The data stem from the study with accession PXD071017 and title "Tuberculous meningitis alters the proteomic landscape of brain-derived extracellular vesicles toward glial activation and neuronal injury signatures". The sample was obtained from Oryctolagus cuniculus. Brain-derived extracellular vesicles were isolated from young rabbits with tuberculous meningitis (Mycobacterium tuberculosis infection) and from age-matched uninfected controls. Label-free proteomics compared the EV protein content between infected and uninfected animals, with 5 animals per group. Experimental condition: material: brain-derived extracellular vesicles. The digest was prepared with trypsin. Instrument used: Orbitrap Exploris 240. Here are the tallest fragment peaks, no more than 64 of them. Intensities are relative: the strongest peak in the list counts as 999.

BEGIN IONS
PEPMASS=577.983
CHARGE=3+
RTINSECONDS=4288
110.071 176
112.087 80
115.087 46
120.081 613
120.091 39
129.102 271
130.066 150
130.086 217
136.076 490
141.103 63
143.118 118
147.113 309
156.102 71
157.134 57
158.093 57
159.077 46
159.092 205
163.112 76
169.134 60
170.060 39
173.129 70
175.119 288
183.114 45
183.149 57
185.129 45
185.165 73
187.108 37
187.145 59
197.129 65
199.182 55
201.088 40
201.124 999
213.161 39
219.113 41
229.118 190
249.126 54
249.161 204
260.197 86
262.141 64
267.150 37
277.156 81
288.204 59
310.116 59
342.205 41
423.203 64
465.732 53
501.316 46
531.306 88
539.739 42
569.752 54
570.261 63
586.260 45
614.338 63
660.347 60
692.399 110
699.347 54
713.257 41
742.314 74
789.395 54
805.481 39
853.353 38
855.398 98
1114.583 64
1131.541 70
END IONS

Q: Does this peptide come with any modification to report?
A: Negative.

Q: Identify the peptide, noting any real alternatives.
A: DILYIGDHIFGDILK
Estimated probability: 0.99
Next best: nothing close

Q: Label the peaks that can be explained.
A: 201.124 is a2, 120.081 is imm(F), 136.076 is imm(Y), 147.113 is y1, 129.102 is y1-H2O, 130.086 is y1-NH3, 249.161 is internal-LY-CO, 229.118 is b2, 110.071 is imm(H), 692.399 is y6, 260.197 is y2, 277.156 is internal-LY, 1114.583 is y10, 614.338 is y11(2+), 187.145 is y3(2+), 310.116 is internal-GDH, 342.205 is b3, 805.481 is y7